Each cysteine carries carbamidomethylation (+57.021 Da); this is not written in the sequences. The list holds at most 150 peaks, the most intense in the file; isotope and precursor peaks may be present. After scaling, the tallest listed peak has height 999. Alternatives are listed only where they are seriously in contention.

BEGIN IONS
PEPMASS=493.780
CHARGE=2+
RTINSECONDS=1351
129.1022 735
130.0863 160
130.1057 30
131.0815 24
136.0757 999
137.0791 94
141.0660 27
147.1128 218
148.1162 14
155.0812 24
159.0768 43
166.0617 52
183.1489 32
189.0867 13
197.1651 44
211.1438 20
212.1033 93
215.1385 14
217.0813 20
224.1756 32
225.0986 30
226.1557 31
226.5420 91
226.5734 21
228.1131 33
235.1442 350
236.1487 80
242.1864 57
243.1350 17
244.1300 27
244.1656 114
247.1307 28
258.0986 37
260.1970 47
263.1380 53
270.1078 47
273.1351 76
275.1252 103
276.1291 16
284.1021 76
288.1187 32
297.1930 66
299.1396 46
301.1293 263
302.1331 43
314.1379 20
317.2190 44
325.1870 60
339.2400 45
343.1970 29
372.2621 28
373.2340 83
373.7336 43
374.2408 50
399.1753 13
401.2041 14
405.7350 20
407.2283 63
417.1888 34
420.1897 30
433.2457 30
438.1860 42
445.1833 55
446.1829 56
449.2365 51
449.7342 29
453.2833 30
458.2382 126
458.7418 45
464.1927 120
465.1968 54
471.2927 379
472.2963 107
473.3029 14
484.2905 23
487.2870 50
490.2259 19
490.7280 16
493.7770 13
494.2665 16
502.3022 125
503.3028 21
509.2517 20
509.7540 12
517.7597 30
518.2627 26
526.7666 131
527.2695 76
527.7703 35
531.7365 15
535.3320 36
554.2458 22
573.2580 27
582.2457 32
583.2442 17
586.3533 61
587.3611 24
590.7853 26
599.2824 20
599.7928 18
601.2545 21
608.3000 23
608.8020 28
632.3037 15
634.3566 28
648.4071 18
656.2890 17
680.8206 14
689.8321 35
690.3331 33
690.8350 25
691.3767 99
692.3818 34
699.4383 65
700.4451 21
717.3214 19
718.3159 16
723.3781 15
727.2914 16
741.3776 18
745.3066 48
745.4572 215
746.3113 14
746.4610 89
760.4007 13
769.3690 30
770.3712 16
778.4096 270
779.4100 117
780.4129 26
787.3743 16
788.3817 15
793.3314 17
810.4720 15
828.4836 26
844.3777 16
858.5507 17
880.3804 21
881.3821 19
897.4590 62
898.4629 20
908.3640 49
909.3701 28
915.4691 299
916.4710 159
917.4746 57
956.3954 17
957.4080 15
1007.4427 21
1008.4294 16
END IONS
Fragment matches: y1-H2O at 129.1022; y4-H2O++ at 235.1442; y1 at 147.1128; y1-NH3 at 130.0863; y2 at 244.1656; y6 at 699.4383; y5 at 586.3533; y4 at 487.2870; b3-H2O at 270.1078; b2 at 159.0768; b3 at 288.1187; y2-H2O at 226.1557; y1-H2O isotope at 130.1057; y3 at 372.2621; b2-H2O at 141.0660; y7 at 828.4836; y5 isotope at 587.3611; a2 at 131.0815; y6 isotope at 700.4451; y7-H2O++ at 405.7350; y7-H2O at 810.4720; b4 at 401.2041; y1 isotope at 148.1162; parent++ at 493.7770
Proposed sequence: ASELVDKPK
How sure: very high, 99%
Also possible: none
Modifications: none
Chemical formula: C43H75N11O15
Share of listed intensity explained: 23%
Backbone bonds with an ion: 7 of 8
Source protein: Dipeptidase, putative (Ferpe_1227, H9UCS2)
Taxon: Fervidobacterium pennivorans
Precursor neutral mass: 985.545 Da
Specificity: one end was not made by the enzyme
Order not fixed by the main ion series: A1-S2

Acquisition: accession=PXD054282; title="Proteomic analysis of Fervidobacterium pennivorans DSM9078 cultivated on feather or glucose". The biological source of the sample is Fervidobacterium pennivorans DSM 9078. Sample details: strain: DSM 9078; genome: CP003260. Proteins were digested with trypsin. The spectra were recorded on Orbitrap Exploris 480.